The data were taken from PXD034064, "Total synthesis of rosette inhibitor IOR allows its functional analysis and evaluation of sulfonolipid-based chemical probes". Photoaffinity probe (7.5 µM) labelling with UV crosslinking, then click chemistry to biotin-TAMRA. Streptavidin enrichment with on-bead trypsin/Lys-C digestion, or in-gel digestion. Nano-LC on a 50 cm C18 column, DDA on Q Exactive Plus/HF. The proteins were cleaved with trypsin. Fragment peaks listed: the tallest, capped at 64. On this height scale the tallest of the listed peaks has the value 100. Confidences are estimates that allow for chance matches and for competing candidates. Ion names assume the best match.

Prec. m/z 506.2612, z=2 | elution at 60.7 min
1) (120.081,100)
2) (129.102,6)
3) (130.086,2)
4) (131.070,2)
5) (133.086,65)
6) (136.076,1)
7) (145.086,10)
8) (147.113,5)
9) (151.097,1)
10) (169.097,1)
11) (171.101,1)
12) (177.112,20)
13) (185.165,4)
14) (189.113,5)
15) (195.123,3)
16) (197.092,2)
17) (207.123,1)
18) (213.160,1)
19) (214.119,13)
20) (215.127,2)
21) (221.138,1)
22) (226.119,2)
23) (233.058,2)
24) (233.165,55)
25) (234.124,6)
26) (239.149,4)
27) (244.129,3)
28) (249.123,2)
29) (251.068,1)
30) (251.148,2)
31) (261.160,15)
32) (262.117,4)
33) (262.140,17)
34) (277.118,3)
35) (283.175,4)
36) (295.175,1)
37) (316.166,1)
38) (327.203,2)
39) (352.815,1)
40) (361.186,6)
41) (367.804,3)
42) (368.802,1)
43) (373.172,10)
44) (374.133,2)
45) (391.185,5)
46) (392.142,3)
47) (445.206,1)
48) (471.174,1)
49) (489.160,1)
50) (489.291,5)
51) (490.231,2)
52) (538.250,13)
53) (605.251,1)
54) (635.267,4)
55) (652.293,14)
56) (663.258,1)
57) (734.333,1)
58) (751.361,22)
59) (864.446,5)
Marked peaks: 147.113 (y1 +K), 262.140 (y2 +D), 391.185 (y3 +E), 538.250 (y4 +F), 652.293 (y5 +N), 751.361 (y6 +V), 864.446 (y7 +L), 261.160 (b2 +FL), 129.102 (y1-H2O), 130.086 (y1-NH3), 244.129 (y2-H2O), 373.172 (y3-H2O), 635.267 (y5-NH3), 734.333 (y6-NH3), 233.165 (a2), 185.165 (internal LV-CO), 213.160 (internal LV), 214.119 (internal VN), 234.124 (internal NF-CO), 249.123 (internal FE-CO), 262.117 (internal NF), 277.118 (internal FE), 327.203 (internal LVN), 361.186 (internal VNF), 374.133 (internal FED-H2O), 392.142 (internal FED), 490.231 (internal VNFE), 120.081 (F immonium)
Candidate sequences:
1) FLVNFEDK - 0.99
Mods: none
Chemical formula: C48H70N10O14
Precursor mass error: +0.5 ppm
Share of listed intensity explained: 69%
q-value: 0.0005
From protein: 3-hydroxyacyl-CoA dehydrogenase (GCM10007049_11080, A0A918PRJ7)